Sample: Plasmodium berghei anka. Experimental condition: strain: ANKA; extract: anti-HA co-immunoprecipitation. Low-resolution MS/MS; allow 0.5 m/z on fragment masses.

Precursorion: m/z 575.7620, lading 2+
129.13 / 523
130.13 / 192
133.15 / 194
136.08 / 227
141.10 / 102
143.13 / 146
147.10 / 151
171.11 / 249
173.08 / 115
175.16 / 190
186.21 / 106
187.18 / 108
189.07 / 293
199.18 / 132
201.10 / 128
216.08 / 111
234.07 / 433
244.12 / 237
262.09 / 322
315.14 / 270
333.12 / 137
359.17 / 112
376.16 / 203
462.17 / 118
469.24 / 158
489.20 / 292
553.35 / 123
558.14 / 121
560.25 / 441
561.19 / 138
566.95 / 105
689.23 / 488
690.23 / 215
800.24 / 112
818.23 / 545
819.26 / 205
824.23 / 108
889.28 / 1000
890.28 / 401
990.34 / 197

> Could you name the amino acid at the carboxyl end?
That is arginine (R).

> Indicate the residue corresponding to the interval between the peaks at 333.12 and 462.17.
The residue matching the gap of 129.05 is glutamate (E), residue mass 129.04.

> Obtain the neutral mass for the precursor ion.
The m/z less the proton mass (1.00728), all multiplied by 2, is 1149.509 Da.

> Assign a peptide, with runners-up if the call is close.
C[Carbamidomethyl]TAEEALNSR [99%]

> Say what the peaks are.
889.28: y8+ or b8+; 818.23: y7+; 689.23: y6+; 560.25: y5+; 234.07: a2+; 262.09: y2+ or b2+; 489.20: y4+; 315.14: b3-H2O+; 244.12: b2-H2O+ or y2-H2O+; 690.23: y6+ isotope; 819.26: y7+ isotope; 376.16: y3+; 990.34: y9+; 133.15: a1+; 175.16: y1+; 561.19: y5+ isotope; 333.12: b3+; 462.17: b4+; 359.17: y3-NH3+; 800.24: y7-H2O+; 566.95: precursor-H2O++

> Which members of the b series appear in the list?
b3 and b4.

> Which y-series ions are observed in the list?
y1, y3, y4, y5, y6, y7 and y9.

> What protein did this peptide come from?
Calcium-dependent protein kinase 1 (CDPK1, A0A509AHB6), residues 313 to 322.